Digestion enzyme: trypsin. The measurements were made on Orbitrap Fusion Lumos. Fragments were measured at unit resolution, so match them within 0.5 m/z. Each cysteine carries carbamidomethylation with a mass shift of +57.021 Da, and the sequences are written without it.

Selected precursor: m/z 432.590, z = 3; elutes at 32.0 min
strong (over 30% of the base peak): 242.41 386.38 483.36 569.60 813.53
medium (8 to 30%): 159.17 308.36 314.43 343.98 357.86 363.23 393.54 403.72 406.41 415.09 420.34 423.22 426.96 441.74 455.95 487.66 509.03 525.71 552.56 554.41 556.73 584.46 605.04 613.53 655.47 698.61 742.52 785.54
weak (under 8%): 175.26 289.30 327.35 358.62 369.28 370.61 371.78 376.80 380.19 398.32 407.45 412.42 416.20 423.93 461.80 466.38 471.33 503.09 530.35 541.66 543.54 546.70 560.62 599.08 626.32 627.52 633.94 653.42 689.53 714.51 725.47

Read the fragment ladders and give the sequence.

Precursor m/z 432.590 at 3+ works out to 1294.748 Da neutral mass.

y series, C-terminal residue first, counted from water plus a proton (19.018):
y1 175.26: +156.24 = R
y? 289.30: +114.04 = possibly N, or G + G
y? 386.38: +97.08 = P
y? 483.36: +96.98 = P
y? 554.41: +71.05 = A
y? 653.42: +99.01 = V
Delta (MH+ - last y): 642.34 = an unassigned stretch

b-ion ladder, read starting at the N-terminus, from a single proton (1.007):
b2 159.17: +158.16 = a gap, perhaps A + S, or G + T
b? 530.35: +371.18 = an unassigned stretch
b? 742.52: +212.17 = a gap, perhaps D + P, or L/I + V
b? 813.53: +71.01 = A

b 530.35 plus y 653.42 differs from the neutral mass plus two protons by 112.99 = L/I

The steps fix [gap 158.16][gap 371.18]LVAPP[gap 114.04]R, where a mass stands for residues that they leave open. I and L are not distinguished.

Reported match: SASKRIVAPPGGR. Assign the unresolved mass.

158.16 Da is SA, whose residues add up to 158.069.
371.18 Da is SKR, whose residues add up to 371.228.
114.04 Da is GG, whose residues add up to 114.043.
The peptide's calculated mass is 1294.747 Da.

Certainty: secure
Fragment annotation: 569.60 (y11^2); 386.38 (y4); 483.36 (y5); 242.41 (y5^2); 813.53 (b8); 554.41 (y6); 605.04 (y12^2); 426.96 (prec-H2O^3); 455.95 (b9^2); 403.72 (y12^3); 552.56 (b12-H2O^2); 159.17 (b2); 308.36 (y9^3); 742.52 (b7); 175.26 (y1); 461.80 (y9^2); 371.78 (b7^2); 725.47 (b7-NH3); 369.28 (y4-NH3); 530.35 (b5); 653.42 (y7); 327.35 (y7^2); 289.30 (y3)